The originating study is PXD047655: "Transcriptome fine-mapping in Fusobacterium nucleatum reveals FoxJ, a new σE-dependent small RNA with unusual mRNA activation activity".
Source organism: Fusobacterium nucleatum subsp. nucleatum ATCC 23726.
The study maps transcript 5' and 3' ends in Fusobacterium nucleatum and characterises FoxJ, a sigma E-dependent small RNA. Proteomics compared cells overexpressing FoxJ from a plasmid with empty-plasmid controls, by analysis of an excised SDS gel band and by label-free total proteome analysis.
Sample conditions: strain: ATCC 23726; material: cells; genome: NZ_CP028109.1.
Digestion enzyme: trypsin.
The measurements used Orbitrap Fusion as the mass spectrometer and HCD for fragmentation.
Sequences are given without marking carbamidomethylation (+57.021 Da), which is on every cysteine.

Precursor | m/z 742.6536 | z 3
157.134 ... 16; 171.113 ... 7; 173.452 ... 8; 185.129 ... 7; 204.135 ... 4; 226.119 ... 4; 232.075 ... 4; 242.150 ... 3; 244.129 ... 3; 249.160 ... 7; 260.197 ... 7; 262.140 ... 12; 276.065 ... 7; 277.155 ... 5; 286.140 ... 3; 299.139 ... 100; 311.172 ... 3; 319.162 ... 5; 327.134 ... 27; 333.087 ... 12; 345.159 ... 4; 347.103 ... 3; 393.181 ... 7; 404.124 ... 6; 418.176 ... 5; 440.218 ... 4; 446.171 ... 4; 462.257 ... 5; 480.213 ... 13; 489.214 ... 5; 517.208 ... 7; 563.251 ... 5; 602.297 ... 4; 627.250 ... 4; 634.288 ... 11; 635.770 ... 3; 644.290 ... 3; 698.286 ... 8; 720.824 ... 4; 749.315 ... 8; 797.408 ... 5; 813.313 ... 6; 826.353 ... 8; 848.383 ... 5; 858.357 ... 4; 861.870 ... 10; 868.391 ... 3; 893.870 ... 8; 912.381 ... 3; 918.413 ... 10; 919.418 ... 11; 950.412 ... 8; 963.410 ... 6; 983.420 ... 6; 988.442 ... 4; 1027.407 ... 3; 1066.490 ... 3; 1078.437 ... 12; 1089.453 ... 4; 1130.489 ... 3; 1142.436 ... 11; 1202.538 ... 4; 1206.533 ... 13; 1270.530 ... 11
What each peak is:
a(2) 299.139
b(2) 327.134
int LA-CO 157.134
y(11)-CH4SO 1206.533
y(4) 480.213
y(2) 262.140
y(10)-CH4SO 1078.437
int CDG 333.087
y(10) 1142.436
y(11) 1270.530
y(6)-CH4SO 634.288
y(17)-CH4SO(2+) 918.413
y(16)-CH4SO(2+) 861.870
y(6) 698.286
y(17)(2+) 950.412
y(16)(2+) 893.870
y(7)-CH4SO 749.315
y(15)-CH4SO(2+) 826.353
int YL-CO 249.160
y(3) 393.181
int LA 185.129
int CD 276.065
y(9)-CH4SO 963.410
y(7) 813.313
int ACDG 404.124
y(8)-CH4SO 848.383
y(5)-CH4SO 563.251
int YL 277.155
y(13)(2+) 720.824
y(5) 627.250
y(15)(2+) 858.357
b(3) 440.218
int CDGI 446.171
int LAC 345.159
int AC 232.075
y(8) 912.381
int ACD 347.103
int DGI 286.140
y(9) 1027.407
y(2)-H2O 244.129
y(11)(2+) 635.770
Proposed peptide: YYLACDGIKDDVDAM(+15.99)SMDK
Estimated confidence: near certain
Modified residues: oxidation on M15
Chemical formula: C93H144N22O35S3
Precursor error: +2.8 ppm
Explained intensity: 78%
Backbone bonds with an ion: 14 of 18
Species: Fusobacterium nucleatum
Precursor neutral mass: 2224.939 Da
Probable second peptide in the scan: IGANFDM(+15.99)CVSDIK, charge 2, m/z 743.34; its peaks: b(2) 171.113, b(3) 242.150, y(2) 260.197, y(4) 462.257, y(7) 868.391, y(8) 983.420, y(9) 1130.489